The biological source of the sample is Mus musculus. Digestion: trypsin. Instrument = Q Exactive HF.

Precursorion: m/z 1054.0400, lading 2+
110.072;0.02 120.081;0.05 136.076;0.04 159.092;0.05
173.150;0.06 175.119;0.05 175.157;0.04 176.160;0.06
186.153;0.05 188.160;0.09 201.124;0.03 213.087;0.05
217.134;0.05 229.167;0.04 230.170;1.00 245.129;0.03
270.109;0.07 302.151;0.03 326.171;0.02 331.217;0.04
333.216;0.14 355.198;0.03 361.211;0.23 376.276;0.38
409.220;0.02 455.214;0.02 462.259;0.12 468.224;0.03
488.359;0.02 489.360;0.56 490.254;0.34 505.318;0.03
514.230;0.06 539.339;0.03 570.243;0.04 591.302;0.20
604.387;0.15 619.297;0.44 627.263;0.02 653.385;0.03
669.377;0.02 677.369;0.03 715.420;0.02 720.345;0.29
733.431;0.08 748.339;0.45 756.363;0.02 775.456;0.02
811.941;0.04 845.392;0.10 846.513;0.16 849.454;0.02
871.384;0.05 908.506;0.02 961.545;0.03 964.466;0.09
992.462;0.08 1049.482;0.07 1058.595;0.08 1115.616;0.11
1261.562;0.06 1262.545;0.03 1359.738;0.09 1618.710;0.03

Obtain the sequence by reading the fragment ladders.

A precursor at m/z 1054.0400 with charge 2+ means a neutral mass of 2106.065 Da.

Starting from water plus a proton (19.018), the y series reads from the C-terminus:
y1 376.276: +357.258 = K(+229.16)
y2 489.360: +113.084 = L/I
y3 604.387: +115.027 = D
y4 733.431: +129.044 = E
y5 846.513: +113.082 = L/I
y6 961.545: +115.032 = D
y7 1058.595: +97.050 = P
y8 1115.616: +57.021 = G
y10 1359.738: +244.122 = tentatively F + P, or L/I + M, order unknown
End of the y ladder to MH+: 747.33 = a gap (residues unknown)

b series, read from the N-terminus, starting from a proton (1.007):
b1 361.211: +360.204 = M with the terminal +229.16
b2 490.254: +129.043 = E
b3 619.297: +129.043 = E
b4 748.339: +129.042 = E
b5 845.392: +97.053 = P
b6 992.462: +147.070 = F
b7 1049.482: +57.020 = G
b9 1261.562: +212.080 = tentatively D + P, order unknown
b(n) 1618.710: +357.148 = a gap (residues unknown)
Between the last b ion and the whole peptide (MH+ - H2O): 470.35 = tentatively K(+229.16) + L/I, order unknown

The peptide assignment is (tmt)-MEEEPFGPDLEDLK(tmt), for which the calculated mass is 2106.060 Da. The ladders do not distinguish L from I.

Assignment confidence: 99%
Fragment matches:
Imm-F 120.081
int PD 213.087
int PF-CO 217.134
tag ion 230.170
int PF 245.129
int GPD 270.109
int PFG 302.151
int PDL 326.171
a1 333.216
b1 361.211
y1 376.276
int PDLE 455.214
a2 462.259
y2 489.360
b2 490.254
int PFGPD 514.230
int PDLED 570.243
a3 591.302
y3 604.387
b3 619.297
y4-H2O 715.420
a4 720.345
y4 733.431
b4 748.339
b5 845.392
y5 846.513
y6 961.545
a6 964.466
b6 992.462
b7 1049.482
y7 1058.595
y8 1115.616
b9 1261.562
y10 1359.738
b12 1618.710